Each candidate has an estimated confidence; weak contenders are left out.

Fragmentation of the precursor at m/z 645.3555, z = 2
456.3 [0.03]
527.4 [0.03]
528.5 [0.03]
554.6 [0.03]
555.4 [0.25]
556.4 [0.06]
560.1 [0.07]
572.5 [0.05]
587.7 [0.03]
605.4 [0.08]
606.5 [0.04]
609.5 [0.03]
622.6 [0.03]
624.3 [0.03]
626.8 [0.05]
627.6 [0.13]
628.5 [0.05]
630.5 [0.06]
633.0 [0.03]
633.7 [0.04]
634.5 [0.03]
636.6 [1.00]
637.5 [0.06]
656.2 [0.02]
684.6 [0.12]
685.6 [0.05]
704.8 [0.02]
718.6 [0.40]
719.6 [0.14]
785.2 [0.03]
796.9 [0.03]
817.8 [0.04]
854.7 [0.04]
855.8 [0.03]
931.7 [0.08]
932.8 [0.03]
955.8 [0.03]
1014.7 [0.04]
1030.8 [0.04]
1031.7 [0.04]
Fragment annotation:
- 718.6: y6
- 931.7: y8 +NV
- 1030.8: y9 +V
- 572.5: b5
- 555.4: b5-NH3
- 636.6: parent-H2O²⁺
- 556.4: b5-NH3 13C
- 719.6: y6 13C
- 932.8: y8 13C
- 1031.7: y9 13C
ID: QMVNVPSFLVR (0.90)
Mods: none | Calculated mass: 1288.6962 Da | Precursor mass error: +0.2 ppm | Intensity explained: 61% | Backbone bonds with an ion: 3 of 10 | Stretches of unproven order: Q1-M2, N4-V5, P6-R11

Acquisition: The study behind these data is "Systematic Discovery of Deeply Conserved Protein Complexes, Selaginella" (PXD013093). This sample is of Selaginella moellendorffii origin. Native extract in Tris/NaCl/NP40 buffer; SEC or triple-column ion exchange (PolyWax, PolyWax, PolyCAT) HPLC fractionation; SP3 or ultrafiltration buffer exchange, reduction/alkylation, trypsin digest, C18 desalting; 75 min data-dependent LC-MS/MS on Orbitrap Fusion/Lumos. Experimental condition: run type: fraction series; material: green tissue; extract: native protein extract, size exclusion chromatography; fraction: SEC fraction 06. The peptides result from digestion with trypsin. For these measurements the instrument was Orbitrap Fusion Lumos. Fragment masses are of low resolution, good to about 0.5 m/z.